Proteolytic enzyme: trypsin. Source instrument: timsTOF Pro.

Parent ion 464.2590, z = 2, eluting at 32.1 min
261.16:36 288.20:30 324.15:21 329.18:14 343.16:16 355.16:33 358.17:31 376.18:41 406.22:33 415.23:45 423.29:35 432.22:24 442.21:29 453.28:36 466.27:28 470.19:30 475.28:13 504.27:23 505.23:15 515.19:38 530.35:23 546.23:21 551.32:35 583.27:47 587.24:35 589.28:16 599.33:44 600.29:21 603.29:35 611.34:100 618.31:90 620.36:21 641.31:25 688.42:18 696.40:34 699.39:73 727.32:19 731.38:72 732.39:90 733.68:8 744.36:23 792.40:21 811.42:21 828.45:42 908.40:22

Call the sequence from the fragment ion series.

Precursor (2+) at m/z 464.2590: neutral mass 926.503 Da.

y ions read from the C-terminal end; the starting point is water plus a proton (19.018):
y2 261.16: +242.14 = tentatively E + L/I, or K + N, order unknown
y3 376.18: +115.02 = D
y4 505.23: +129.05 = E
y5 618.31: +113.08 = L/I
y6 731.38: +113.07 = L/I
y7 828.45: +97.07 = P
Step from the last y ion to MH+: 99.06 = V

That gives VPLLED[gap 242.14]; these steps do not settle the rest. L is written for L/I.

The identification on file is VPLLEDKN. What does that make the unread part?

242.14 = KN (calculated 242.138)
Calculated mass 926.507 Da; observed 926.503 Da.

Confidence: 99%
Assigned peaks:
261.16,y2
376.18,y3
505.23,y4
618.31,y5
731.38,y6
828.45,y7
423.29,b4
358.17,y3-H2O
600.29,y5-H2O
811.42,y7-NH3
406.22,y7-NH3(2+)
696.40,internal PLLEDK